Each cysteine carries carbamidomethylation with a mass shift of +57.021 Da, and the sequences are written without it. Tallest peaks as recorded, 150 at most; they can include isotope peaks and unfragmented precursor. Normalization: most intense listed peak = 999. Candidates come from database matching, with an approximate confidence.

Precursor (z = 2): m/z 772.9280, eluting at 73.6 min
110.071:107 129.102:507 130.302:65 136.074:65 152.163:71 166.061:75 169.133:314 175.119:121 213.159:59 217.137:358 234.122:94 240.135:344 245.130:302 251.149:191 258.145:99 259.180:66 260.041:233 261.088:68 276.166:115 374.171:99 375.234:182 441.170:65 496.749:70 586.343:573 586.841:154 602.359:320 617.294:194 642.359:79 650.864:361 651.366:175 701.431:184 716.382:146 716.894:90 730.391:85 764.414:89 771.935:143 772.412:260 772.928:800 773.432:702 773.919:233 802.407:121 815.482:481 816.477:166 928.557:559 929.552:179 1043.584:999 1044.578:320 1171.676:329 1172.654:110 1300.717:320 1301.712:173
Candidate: LMEKDLNVNIVTR (0.99)
Calculated monoisotopic mass: 1543.8392 Da
Mass error: +1.4 ppm
Share of listed intensity explained: 69%
Backbone bonds with an ion: 10 of 12
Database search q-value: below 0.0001
Protein match: PhoH-like protein (BATR1942_10980, A0ABN3ZC73)
Order not fixed by the main ion series: L6-N7, N9-I10
Annotated peaks:
m/z 175.119: y1+
m/z 213.159: IV internal
m/z 217.137: a2+
m/z 240.135: EK-H2O internal
m/z 245.130: b2+
m/z 258.145: EK internal
m/z 261.088: ME internal
m/z 276.166: y2+
m/z 374.171: b3+
m/z 375.234: y3+
m/z 586.343: y10++
m/z 586.841: y10++ iso1
m/z 602.359: y5+
m/z 617.294: b5+
m/z 650.864: y11++
m/z 651.366: y11++ iso1
m/z 701.431: y6+
m/z 716.382: y12++
m/z 764.414: p-NH3++
m/z 772.928: p++
m/z 773.432: p++ iso1
m/z 928.557: y8+
m/z 929.552: y8+ iso1
m/z 1043.584: y9+
m/z 1044.578: y9+ iso1
m/z 1171.676: y10+
m/z 1300.717: y11+
m/z 1301.712: y11+ iso1

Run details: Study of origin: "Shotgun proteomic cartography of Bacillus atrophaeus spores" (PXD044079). The analysed material came from Bacillus atrophaeus ATCC 9372. The sample: strain: ATCC 9372; material: spores; extract: SDS-PAGE single band, trypsin digest. Peptides were generated by digestion with trypsin. Tandem mass spectra were obtained on Q Exactive HF.